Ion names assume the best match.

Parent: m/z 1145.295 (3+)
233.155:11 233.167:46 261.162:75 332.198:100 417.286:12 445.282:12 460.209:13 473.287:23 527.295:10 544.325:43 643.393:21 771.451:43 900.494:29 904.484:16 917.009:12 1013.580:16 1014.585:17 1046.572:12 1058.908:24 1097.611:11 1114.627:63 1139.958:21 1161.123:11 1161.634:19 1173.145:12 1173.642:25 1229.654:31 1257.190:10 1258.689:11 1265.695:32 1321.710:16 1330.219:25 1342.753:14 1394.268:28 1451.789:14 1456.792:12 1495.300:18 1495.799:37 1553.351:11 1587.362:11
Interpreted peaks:
473.287 y4
544.325 y5
643.393 y6
771.451 y7
900.494 y8
1013.580 y9
1114.627 y10
1229.654 y11
1342.753 y12
1456.792 y13
1173.145 y20^2
1265.695 y22^2
1330.219 y23^2
1394.268 y24^2
1451.789 y25^2
1495.300 y26^2
1587.362 y28^2
261.162 b2
332.198 b3
445.282 b4
904.484 b8
1046.572 b18^2
527.295 y5-NH3
1097.611 y10-NH3
1257.190 y22-NH3^2
1321.710 y23-NH3^2
917.009 b16-NH3^2
1258.689 b22-H2O^2
233.167 a2
417.286 a4
460.209 int(SDKE)
1014.585 y9 13C
1173.642 y20^2 13C
1495.799 y26^2 13C
Ranking:
  FIALSDKEGKLLRNYTQNIDTLEQVAGIQR (0.99)
Modifications: none; Molecular formula: C151H249N43O48; Theoretical neutral mass: 3432.8365 Da; Matched intensity: 90%; Backbone bonds with an ion: 18 of 29; Protein match: NAD-dependent protein deacetylase sirtuin-1 (SIRT1, Q96EB6); Protein's organism: Homo sapiens

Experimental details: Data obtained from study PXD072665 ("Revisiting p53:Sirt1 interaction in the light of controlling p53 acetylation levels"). The sample comes from Homo sapiens. Digestion of the proteins employed trypsin.